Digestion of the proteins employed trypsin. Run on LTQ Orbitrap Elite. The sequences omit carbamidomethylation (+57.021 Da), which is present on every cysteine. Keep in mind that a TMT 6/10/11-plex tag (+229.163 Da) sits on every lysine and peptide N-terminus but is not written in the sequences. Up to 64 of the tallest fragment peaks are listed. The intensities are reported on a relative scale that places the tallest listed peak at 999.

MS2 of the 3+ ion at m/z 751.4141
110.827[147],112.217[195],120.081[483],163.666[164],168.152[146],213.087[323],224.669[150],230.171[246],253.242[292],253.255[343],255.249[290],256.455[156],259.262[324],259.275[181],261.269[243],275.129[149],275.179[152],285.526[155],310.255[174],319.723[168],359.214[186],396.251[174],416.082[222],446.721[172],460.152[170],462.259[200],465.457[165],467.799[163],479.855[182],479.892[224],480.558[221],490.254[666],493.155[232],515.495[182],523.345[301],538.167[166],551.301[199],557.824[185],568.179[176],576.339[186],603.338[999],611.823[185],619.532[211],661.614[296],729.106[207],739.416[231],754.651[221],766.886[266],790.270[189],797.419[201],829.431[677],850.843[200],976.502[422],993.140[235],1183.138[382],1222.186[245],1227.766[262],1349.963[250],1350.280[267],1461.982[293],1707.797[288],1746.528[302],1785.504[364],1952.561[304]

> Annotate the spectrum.
| m/z | ion |
|---|---|
| 523.345 | y2+ |
| 739.416 | y4+ |
| 359.214 | b1+ |
| 490.254 | b2+ |
| 603.338 | b3+ |
| 829.431 | b5+ |
| 976.502 | b6+ |
| 462.259 | a2+ |
| 120.081 | imm F |
| 230.171 | tag ion |

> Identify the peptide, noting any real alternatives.
EMIPEFIVPDLTDFK - 0.99

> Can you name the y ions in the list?
y2 and y4.